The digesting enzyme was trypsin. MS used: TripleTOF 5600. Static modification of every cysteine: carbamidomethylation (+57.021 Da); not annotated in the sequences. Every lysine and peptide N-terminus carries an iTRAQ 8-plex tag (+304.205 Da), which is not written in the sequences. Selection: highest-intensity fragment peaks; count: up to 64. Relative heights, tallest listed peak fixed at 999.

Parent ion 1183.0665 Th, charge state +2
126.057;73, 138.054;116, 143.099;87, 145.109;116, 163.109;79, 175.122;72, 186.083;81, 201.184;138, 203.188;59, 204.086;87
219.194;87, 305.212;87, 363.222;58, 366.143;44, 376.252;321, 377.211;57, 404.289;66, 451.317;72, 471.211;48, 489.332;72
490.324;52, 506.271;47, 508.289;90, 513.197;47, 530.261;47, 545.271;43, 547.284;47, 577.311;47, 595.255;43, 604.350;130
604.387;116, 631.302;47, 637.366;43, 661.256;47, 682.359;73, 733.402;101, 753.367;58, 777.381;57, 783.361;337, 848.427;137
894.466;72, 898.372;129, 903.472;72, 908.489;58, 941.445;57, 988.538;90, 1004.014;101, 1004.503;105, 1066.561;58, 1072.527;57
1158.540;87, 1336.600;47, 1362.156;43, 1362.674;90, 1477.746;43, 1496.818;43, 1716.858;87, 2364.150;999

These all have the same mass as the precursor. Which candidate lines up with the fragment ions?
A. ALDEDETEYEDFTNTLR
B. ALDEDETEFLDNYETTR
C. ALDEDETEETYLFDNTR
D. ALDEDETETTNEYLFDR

B. Matched b and y ions by option: 7 for A, 10 for B, 8 for C and 7 for D.

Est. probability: 0.99
Fragment matches:
783.361  y6
376.252  b1
848.427  b5
604.350  b3
898.372  y7
733.402  b4
1158.540  y9
305.212  cleaved tag
175.122  y1
489.332  b2
377.211  y3
1336.600  b9-H2O